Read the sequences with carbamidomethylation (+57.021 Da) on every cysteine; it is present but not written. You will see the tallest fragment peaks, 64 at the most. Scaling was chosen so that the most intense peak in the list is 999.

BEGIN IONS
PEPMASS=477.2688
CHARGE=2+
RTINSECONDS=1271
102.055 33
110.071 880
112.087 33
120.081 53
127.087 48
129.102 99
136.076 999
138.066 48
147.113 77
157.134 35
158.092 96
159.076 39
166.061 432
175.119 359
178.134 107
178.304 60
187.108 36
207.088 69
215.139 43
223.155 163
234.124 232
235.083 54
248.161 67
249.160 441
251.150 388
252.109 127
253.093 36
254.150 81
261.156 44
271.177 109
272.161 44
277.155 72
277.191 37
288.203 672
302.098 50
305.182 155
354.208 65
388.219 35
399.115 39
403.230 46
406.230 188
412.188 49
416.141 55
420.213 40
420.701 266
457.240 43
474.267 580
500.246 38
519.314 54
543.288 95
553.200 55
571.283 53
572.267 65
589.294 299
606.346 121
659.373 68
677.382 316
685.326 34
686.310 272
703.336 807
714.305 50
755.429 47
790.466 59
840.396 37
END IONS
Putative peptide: YLASLTGTK, probability 99%
Mods: none; Matched intensity: 28%; Bonds covered: 8 of 8; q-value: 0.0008; Residues whose order the peaks leave open: none
Labelled peaks: [(147.11, "y1 +K"), (248.16, "y2 +T"), (305.18, "y3 +G"), (406.23, "y4 +T"), (519.31, "y5 +L"), (606.35, "y6 +S"), (677.38, "y7 +A"), (790.47, "y8 +L"), (277.16, "b2 +YL"), (129.10, "y1-18"), (388.22, "y4-18"), (659.37, "y7-18"), (249.16, "a2"), (254.15, "internal LAS-18"), (272.16, "internal LAS"), (136.08, "immonium Y")]

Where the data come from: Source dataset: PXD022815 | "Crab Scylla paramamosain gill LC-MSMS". The biological source of the sample is Scylla paramamosain. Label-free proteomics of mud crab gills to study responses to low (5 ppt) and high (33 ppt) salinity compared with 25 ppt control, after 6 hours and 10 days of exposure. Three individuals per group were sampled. Protease used: trypsin. Setup: Orbitrap Fusion Lumos, HCD.